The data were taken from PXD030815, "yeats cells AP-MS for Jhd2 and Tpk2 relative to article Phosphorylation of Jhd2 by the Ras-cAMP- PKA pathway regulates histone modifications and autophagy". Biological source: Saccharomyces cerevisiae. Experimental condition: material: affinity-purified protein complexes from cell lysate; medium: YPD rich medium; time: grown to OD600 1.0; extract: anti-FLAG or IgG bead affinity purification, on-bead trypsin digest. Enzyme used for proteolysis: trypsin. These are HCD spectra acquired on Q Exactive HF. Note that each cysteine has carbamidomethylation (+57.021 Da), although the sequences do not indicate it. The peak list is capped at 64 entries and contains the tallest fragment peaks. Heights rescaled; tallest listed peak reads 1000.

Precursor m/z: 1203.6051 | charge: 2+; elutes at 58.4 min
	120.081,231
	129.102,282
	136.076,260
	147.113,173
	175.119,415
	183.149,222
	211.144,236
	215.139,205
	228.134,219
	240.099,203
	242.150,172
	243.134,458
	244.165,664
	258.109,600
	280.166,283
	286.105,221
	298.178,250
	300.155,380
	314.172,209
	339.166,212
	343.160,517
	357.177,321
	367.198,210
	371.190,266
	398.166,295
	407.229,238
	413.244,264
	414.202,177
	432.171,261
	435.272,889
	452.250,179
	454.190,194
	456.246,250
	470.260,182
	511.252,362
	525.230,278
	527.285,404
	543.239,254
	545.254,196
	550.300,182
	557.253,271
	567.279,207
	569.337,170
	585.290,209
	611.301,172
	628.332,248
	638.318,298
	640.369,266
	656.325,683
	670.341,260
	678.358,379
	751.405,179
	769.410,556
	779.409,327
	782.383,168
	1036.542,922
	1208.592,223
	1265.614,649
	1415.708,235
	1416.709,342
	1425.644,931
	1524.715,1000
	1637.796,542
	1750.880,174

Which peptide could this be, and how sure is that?
#1 IEAGVDALIVCGGDGSLTGADLFR, 0.99

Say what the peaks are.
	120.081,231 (immonium F)
	129.102,282 (none)
	136.076,260 (none)
	147.113,173 (none)
	175.119,415 (y1)
	183.149,222 (none)
	211.144,236 (none)
	215.139,205 (a2)
	228.134,219 (int. AGV)
	240.099,203 (int. EAG-H2O)
	242.150,172 (none)
	243.134,458 (b2)
	244.165,664 (none)
	258.109,600 (int. EAG)
	280.166,283 (none)
	286.105,221 (none)
	298.178,250 (none)
	300.155,380 (int. DAL)
	314.172,209 (b3)
	339.166,212 (none)
	343.160,517 (int. AGVD)
	357.177,321 (int. EAGV)
	367.198,210 (none)
	371.190,266 (b4)
	398.166,295 (none)
	407.229,238 (none)
	413.244,264 (none)
	414.202,177 (none)
	432.171,261 (none)
	435.272,889 (y3)
	452.250,179 (b5-H2O)
	454.190,194 (none)
	456.246,250 (none)
	470.260,182 (b5)
	511.252,362 (none)
	525.230,278 (none)
	527.285,404 (none)
	543.239,254 (none)
	545.254,196 (none)
	550.300,182 (y4)
	557.253,271 (none)
	567.279,207 (b6-H2O)
	569.337,170 (none)
	585.290,209 (b6)
	611.301,172 (none)
	628.332,248 (a7)
	638.318,298 (b7-H2O)
	640.369,266 (none)
	656.325,683 (b7)
	670.341,260 (none)
	678.358,379 (y6)
	751.405,179 (b8-H2O)
	769.410,556 (b8)
	779.409,327 (y7)
	782.383,168 (none)
	1036.542,922 (y10)
	1208.592,223 (y12)
	1265.614,649 (y13)
	1415.708,235 (none)
	1416.709,342 (none)
	1425.644,931 (y14)
	1524.715,1000 (y15)
	1637.796,542 (y16)
	1750.880,174 (y17)

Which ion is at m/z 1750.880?
m/z 1750.880 corresponds to y17, i.e. the last 17 residues (LIVCGGDGSLTGADLFR), charge 1+.